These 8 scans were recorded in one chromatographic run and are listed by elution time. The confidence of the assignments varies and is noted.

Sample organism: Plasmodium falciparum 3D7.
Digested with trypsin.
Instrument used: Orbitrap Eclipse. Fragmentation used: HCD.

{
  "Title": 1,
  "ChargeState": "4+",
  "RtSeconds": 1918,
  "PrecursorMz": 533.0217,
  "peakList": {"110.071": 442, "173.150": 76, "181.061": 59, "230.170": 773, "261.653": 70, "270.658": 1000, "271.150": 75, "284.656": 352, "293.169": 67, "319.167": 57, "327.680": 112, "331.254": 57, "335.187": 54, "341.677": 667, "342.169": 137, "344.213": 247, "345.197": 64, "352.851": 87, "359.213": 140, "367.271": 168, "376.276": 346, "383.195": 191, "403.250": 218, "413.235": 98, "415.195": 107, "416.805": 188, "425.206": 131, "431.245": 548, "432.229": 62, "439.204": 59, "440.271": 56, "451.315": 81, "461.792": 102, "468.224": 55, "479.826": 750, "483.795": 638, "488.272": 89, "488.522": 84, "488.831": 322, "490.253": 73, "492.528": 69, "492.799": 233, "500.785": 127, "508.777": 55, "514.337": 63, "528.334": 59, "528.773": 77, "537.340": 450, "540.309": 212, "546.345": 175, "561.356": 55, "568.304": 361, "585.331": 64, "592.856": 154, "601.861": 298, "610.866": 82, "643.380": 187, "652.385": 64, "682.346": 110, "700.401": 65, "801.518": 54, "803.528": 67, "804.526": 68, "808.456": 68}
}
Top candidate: (+229.16)-NSHNM(+15.99)EN(+0.98)GS(+79.97)VK(+229.16)K(+229.16) - high
Formula: C77[13C]12H149N21[15N]3O31PS | Protein: Cation diffusion facilitator family protein, putative (PF3D7_0715900, Q8IBU1) | Residues whose order the peaks leave open: E6-S9
What each peak is:
| m/z | ion |
|---|---|
| 110.071 | H immonium |
| 230.170 | tag ion |
| 284.656 | b3^2 |
| 341.677 | b4^2 |
| 344.213 | b1 |
| 367.271 | y2^2 |
| 376.276 | y1 |
| 403.250 | a2 |
| 413.235 | b2-H2O |
| 415.195 | b5^2 |
| 416.805 | y3^2 |
| 431.245 | b2 |
| 451.315 | y4-H3PO4^2 |
| 479.826 | y5-H3PO4^2 |
| 537.340 | y6-H3PO4^2 |
| 540.309 | a3 |
| 568.304 | b3 |
| 601.861 | y7-H3PO4^2 |
| 682.346 | b4 |

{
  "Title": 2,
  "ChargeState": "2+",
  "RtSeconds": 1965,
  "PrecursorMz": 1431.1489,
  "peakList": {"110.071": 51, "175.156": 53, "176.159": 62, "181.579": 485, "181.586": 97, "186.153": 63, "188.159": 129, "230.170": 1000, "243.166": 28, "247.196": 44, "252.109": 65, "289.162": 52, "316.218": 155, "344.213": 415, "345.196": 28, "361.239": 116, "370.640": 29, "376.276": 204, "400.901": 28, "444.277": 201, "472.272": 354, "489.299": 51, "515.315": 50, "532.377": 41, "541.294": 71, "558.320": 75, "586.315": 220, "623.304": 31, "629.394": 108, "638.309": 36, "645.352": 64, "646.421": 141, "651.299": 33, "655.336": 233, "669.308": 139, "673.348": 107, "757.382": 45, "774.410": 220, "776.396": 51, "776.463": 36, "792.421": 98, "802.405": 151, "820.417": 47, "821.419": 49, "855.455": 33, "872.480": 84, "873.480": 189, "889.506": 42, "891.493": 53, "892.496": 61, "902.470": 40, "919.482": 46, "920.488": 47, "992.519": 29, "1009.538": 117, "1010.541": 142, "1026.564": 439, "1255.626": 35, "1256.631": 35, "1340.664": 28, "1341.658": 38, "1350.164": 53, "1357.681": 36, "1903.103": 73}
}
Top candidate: (+229.16)-NQNSFVM(+15.99)NNET(+79.97)NDHNENRK(+229.16) isolated at M+2 - very high
Formula: C107[13C]8H182N35[15N]2O44PS | Protein: Zinc finger protein, putative (PF3D7_1468900, Q8IKE8) | Residues whose order the peaks leave open: M7-T11, N12-D13, N15-E16
What each peak is:
| m/z | ion |
|---|---|
| 110.071 | H immonium |
| 230.170 | tag ion |
| 252.109 | int. HN |
| 316.218 | a1 |
| 344.213 | b1 |
| 376.276 | y1 |
| 444.277 | a2 |
| 472.272 | b2 |
| 532.377 | y2 |
| 558.320 | a3 |
| 586.315 | b3 |
| 629.394 | y3-NH3 |
| 645.352 | a4 |
| 646.421 | y3 |
| 655.336 | b4-H2O |
| 673.348 | b4 |
| 792.421 | a5 |
| 802.405 | b5-H2O |
| 820.417 | b5 |
| 821.419 | b5+i |
| 872.480 | y5-NH3 |
| 873.480 | y5-NH3+i |
| 889.506 | y5 |
| 891.493 | a6 |
| 892.496 | a6+i |
| 919.482 | b6 |
| 920.488 | b6+i |
| 1009.538 | y6-NH3 |
| 1010.541 | y6-NH3+i |
| 1026.564 | y6 |
| 1255.626 | y8 |
| 1256.631 | y8+i |

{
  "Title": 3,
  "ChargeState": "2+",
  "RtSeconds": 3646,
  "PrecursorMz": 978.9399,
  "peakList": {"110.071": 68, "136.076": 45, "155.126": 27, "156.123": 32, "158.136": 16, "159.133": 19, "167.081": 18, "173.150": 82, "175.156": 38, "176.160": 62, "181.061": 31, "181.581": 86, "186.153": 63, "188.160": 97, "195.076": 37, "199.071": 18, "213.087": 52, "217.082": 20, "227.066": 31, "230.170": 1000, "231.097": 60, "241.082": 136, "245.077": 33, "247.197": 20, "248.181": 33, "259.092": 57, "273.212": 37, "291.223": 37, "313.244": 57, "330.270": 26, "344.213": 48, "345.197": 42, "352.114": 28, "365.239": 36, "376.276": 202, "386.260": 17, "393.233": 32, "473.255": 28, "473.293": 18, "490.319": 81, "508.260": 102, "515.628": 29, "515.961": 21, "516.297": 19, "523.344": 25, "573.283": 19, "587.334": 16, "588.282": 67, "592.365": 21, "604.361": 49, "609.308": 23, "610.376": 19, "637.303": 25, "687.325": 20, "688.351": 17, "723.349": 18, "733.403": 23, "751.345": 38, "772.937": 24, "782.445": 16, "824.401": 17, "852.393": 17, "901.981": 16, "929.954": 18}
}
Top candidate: (+229.16)-YDENTQGNDS(+79.97)FK(+229.16) isolated at M+1 - low; or (+229.16)-YDENT(+79.97)QGNDSFK(+229.16) isolated at M+1 - very low
What each peak is for the leading candidate:
| m/z | ion |
|---|---|
| 136.076 | Y immonium |
| 230.170 | tag ion |
| 365.239 | a1 |
| 376.276 | y1 |
| 393.233 | b1 |
| 508.260 | b2 |
| 523.344 | y2 |
| 592.365 | y3-H3PO4 |
| 609.308 | a3 |
| 637.303 | b3 |
| 723.349 | a4 |
| 751.345 | b4 |
| 824.401 | a5 |
| 852.393 | b5 |

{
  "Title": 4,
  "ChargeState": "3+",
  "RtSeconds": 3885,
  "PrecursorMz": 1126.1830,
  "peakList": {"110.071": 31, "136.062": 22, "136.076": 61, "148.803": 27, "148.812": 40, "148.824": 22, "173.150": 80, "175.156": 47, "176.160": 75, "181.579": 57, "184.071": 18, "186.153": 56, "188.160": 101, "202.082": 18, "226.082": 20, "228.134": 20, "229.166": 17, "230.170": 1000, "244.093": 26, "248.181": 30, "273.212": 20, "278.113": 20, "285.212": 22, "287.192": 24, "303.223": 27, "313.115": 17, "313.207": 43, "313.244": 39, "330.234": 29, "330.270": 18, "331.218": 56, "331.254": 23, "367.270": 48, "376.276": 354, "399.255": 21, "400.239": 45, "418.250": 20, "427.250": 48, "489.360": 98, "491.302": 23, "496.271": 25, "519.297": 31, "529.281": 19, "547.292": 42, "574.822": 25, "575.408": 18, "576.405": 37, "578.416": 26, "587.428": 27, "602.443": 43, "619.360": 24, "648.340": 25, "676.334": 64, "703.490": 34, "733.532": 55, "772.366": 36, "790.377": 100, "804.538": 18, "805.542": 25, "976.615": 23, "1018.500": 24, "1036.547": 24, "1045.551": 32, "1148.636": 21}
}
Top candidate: (+229.16)-TSEENINY(+79.97)NSNNSNENS(+79.97)VQDK(+229.16)K(+229.16) isolated at M+1 - very low; or (+229.16)-TSEENINY(+79.97)NSNNS(+79.97)NENSVQDK(+229.16)K(+229.16) isolated at M+1 - very low; or (+229.16)-TSEENINY(+79.97)NS(+79.97)NNSNENSVQDK(+229.16)K(+229.16) isolated at M+1 - very low; or (+229.16)-TSEENINYNS(+79.97)NNS(+79.97)NENSVQDK(+229.16)K(+229.16) isolated at M+1 - very low
What each peak is for the leading candidate:
| m/z | ion |
|---|---|
| 136.076 | Y immonium |
| 230.170 | tag ion |
| 303.223 | a1 |
| 331.218 | b1 |
| 367.270 | y2^2 |
| 376.276 | y1 |
| 400.239 | b2-H2O |
| 418.250 | b2 |
| 519.297 | a3 |
| 529.281 | b3-H2O |
| 547.292 | b3 |
| 648.340 | a4 |
| 676.334 | b4 |
| 733.532 | y2 |
| 772.366 | b5-H2O |
| 790.377 | b5 |
| 976.615 | y4 |

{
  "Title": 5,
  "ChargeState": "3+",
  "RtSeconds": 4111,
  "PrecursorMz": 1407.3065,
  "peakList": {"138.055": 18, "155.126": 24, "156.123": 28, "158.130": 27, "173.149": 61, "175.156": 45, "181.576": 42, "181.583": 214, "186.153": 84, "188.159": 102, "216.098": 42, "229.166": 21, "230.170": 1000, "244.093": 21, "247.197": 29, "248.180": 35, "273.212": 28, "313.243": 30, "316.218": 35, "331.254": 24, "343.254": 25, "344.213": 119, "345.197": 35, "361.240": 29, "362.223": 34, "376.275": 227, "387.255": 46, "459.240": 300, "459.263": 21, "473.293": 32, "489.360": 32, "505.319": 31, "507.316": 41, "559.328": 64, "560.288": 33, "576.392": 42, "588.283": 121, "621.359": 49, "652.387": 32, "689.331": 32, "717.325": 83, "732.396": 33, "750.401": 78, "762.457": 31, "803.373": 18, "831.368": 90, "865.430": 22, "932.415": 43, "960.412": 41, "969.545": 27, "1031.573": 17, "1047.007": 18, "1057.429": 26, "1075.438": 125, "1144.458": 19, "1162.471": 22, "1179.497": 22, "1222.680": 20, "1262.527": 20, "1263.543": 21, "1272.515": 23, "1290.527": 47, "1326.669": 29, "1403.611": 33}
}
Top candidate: (+229.16)-NDEENEDSQLVTNEGSDK(+229.16)DAS(+79.97)T(+79.97)K(+229.16)DENMK(+229.16) isolated at M+1 - very low; or (+229.16)-NDEENEDSQLVT(+79.97)NEGS(+79.97)DK(+229.16)DASTK(+229.16)DENMK(+229.16) isolated at M+1 - very low; or (+229.16)-NDEENEDSQLVTNEGS(+79.97)DK(+229.16)DAS(+79.97)TK(+229.16)DENMK(+229.16) isolated at M+1 - very low; or (+229.16)-NDEENEDSQLVT(+79.97)NEGSDK(+229.16)DAS(+79.97)TK(+229.16)DENMK(+229.16) isolated at M+1 - very low
What each peak is for the leading candidate:
| m/z | ion |
|---|---|
| 230.170 | tag ion |
| 316.218 | a1 |
| 344.213 | b1 |
| 376.275 | y1 |
| 459.240 | b2 |
| 507.316 | y2 |
| 560.288 | a3 |
| 588.283 | b3 |
| 621.359 | y3 |
| 689.331 | a4 |
| 717.325 | b4 |
| 732.396 | y4-H2O |
| 750.401 | y4 |
| 803.373 | a5 |
| 831.368 | b5 |
| 865.430 | y5 |
| 932.415 | a6 |
| 960.412 | b6 |
| 1057.429 | b7-H2O |
| 1075.438 | b7 |
| 1144.458 | b8-H2O |
| 1162.471 | b8 |
| 1222.680 | y6 |
| 1262.527 | a9 |
| 1272.515 | b9-H2O |
| 1290.527 | b9 |
| 1403.611 | b10 |

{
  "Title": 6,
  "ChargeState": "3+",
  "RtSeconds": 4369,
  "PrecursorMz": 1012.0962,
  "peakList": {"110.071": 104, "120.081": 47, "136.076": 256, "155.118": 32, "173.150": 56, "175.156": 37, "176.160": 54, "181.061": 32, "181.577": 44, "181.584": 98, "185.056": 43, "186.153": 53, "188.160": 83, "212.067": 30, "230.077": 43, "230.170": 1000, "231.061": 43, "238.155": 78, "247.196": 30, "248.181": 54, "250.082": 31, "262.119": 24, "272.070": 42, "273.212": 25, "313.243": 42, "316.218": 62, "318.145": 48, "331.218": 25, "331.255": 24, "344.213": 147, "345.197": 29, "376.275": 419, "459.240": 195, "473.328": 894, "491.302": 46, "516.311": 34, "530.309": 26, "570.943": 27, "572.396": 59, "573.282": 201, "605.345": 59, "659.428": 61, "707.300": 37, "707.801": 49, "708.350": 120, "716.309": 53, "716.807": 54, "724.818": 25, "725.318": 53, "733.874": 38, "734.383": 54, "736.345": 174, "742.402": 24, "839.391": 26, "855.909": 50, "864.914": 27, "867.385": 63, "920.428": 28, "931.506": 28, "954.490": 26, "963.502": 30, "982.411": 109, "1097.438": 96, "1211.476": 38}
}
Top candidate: (+229.16)-NDNYMDDNM(+15.99)S(+79.97)IDDNDNYSVPK(+229.16) isolated at M+1 - low; or (+229.16)-NDNYMDDNM(+15.99)SIDDNDNY(+79.97)SVPK(+229.16) isolated at M+1 - very low
Protein: RNA-binding protein, putative (PF3D7_0605100, C6KSP9)
What each peak is for the leading candidate:
| m/z | ion |
|---|---|
| 136.076 | Y immonium |
| 230.077 | int. DN |
| 230.170 | tag ion |
| 231.061 | int. DD |
| 316.218 | a1 |
| 344.213 | b1 |
| 376.275 | y1 |
| 459.240 | b2 |
| 473.328 | y2 |
| 572.396 | y3 |
| 573.282 | b3 |
| 659.428 | y4 |
| 708.350 | a4 |
| 736.345 | b4 |
| 839.391 | a5 |
| 867.385 | b5 |
| 982.411 | b6 |
| 1097.438 | b7 |
| 1211.476 | b8 |

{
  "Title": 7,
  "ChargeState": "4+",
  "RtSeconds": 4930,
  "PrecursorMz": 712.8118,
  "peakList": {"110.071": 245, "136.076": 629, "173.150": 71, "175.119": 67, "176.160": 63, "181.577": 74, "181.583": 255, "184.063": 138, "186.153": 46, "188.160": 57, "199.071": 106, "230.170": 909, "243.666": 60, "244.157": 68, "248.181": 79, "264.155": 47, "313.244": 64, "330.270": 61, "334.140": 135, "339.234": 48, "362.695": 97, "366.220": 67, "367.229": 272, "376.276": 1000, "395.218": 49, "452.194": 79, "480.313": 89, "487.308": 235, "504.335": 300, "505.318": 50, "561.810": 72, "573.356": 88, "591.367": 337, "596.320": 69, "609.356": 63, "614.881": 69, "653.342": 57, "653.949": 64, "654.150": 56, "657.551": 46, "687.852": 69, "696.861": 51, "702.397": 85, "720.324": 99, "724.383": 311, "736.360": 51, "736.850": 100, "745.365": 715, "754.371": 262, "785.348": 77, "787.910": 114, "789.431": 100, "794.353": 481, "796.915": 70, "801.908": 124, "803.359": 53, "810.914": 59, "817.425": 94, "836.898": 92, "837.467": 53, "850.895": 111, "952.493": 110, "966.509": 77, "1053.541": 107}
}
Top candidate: (+229.16)-HLEDLERS(+79.97)NS(+79.97)DIYS(+79.97)ESQK(+229.16) - low; or (+229.16)-HLEDLERS(+79.97)NSDIY(+79.97)S(+79.97)ESQK(+229.16) - low
Protein: Glideosome-associated protein 45 (GAP45, Q8I5I8)
What each peak is for the leading candidate:
| m/z | ion |
|---|---|
| 110.071 | H immonium |
| 136.076 | Y immonium |
| 230.170 | tag ion |
| 244.157 | y2-NH3^2 |
| 339.234 | a1 |
| 362.695 | b4^2 |
| 367.229 | b1 |
| 376.276 | y1 |
| 395.218 | y5-H3PO4^2 |
| 480.313 | b2 |
| 487.308 | y2-NH3 |
| 504.335 | y2 |
| 561.810 | b7^2 |
| 573.356 | y3-H2O |
| 591.367 | y3 |
| 596.320 | b8-H3PO4^2 |
| 609.356 | b3 |
| 653.342 | b9-H3PO4^2 |
| 702.397 | y4-H2O |
| 724.383 | b4 |
| 789.431 | y5-H3PO4 |
| 794.353 | b11-H3PO4^2 |
| 837.467 | b5 |
| 850.895 | b12-H3PO4^2 |
| 952.493 | y6-H3PO4 |
| 966.509 | b6 |

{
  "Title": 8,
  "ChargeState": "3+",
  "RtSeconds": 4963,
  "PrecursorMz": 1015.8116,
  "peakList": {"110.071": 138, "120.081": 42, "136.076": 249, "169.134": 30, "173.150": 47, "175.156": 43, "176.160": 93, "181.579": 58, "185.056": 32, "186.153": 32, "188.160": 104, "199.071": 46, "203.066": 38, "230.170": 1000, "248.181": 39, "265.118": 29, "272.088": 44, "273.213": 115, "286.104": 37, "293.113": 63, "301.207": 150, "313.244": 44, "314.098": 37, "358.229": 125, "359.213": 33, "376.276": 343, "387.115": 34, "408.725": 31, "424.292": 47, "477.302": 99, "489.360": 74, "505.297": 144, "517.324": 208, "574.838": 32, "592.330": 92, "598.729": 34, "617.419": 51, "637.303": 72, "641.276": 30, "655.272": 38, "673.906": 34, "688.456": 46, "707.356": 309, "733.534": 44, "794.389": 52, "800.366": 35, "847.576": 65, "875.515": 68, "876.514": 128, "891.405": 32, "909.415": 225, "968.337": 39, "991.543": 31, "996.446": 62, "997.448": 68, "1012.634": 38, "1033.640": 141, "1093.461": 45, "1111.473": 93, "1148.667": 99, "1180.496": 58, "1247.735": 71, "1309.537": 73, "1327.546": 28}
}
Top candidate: (+229.16)-AGFSDSDSDS(+79.97)EYEVVDGENK(+229.16)K(+229.16) - moderate; or (+229.16)-AGFSDSDSDSEY(+79.97)EVVDGENK(+229.16)K(+229.16) - very low
Protein: Rhoptry neck protein 2 (PF3D7_1452000, Q8IKV6)
What each peak is for the leading candidate:
| m/z | ion |
|---|---|
| 120.081 | F immonium |
| 136.076 | Y immonium |
| 185.056 | int. SD-H2O |
| 203.066 | int. SD |
| 230.170 | tag ion |
| 265.118 | int. EY-CO |
| 273.213 | a1 |
| 293.113 | int. EY |
| 301.207 | b1 |
| 358.229 | b2 |
| 376.276 | y1 |
| 424.292 | y3^2 |
| 477.302 | a3 |
| 505.297 | b3 |
| 517.324 | y5^2 |
| 574.838 | y6^2 |
| 592.330 | b4 |
| 673.906 | y8^2 |
| 707.356 | b5 |
| 733.534 | y2 |
| 794.389 | b6 |
| 847.576 | y3 |
| 891.405 | b7-H2O |
| 909.415 | b7 |
| 996.446 | b8 |
| 997.448 | b8+i |
| 1033.640 | y5 |
| 1093.461 | b9-H2O |
| 1111.473 | b9 |
| 1148.667 | y6 |
| 1180.496 | b10-H3PO4 |
| 1247.735 | y7 |
| 1309.537 | b11-H3PO4 |